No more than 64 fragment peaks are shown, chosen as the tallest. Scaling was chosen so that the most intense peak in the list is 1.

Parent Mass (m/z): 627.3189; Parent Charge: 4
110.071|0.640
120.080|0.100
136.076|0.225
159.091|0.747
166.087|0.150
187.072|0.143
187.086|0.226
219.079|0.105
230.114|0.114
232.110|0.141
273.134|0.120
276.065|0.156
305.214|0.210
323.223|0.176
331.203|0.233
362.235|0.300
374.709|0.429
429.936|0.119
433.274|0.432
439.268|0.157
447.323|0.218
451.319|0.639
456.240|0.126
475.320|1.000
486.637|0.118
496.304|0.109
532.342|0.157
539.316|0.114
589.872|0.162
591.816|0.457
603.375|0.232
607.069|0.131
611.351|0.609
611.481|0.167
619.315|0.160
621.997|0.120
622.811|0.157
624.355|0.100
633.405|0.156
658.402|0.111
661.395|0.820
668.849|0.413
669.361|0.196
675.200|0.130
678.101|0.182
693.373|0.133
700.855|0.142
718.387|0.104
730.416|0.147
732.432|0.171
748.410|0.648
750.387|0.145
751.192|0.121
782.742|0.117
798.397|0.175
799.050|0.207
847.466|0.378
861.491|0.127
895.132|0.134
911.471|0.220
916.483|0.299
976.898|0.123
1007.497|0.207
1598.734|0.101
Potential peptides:
* (tmtpro)-GLWADC(cam)VM(ox)ATGLYHC(cam)K(tmtpro)	99%
PTMs: a TMTpro tag on the N-terminus, carbamidomethylation on C6, oxidation on M8, carbamidomethylation on C15 and a TMTpro tag on K16
Calculated monoisotopic mass: 2505.2464 Da
Precursor mass error: +0.0 ppm
Matched intensity: 63%
Cleavages seen: 12 of 15
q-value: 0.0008
Protein's organism: Homo sapiens
Neutral mass: 2505.246 Da
Peak identities:
451.319,y1
611.351,y2
748.410,y3
374.709,y3++
911.471,y4
456.240,y4++
591.816,y7++
700.855,y9++
750.387,y10++
362.235,b1
475.320,b2
661.395,b3
732.432,b4
847.466,b5
1007.497,b6
668.849,y9-CH4SO++
718.387,y10-CH4SO++
447.323,a2
633.405,a3
622.811,p-H2O++++
187.072,int(AD)
219.079,int(M(ox)A)
230.114,int(ATG)
276.065,int(DC(cam))
110.071,H immonium
136.076,Y immonium
159.091,W immonium
305.214,whole tag

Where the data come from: Material from Homo sapiens was analysed. Sample conditions: run type: fraction series; material: spinal cord tissue; extract: high-pH reversed-phase peptide fraction; fraction: 23. The proteins underwent trypsin digestion. Measured on Orbitrap Astral (HCD).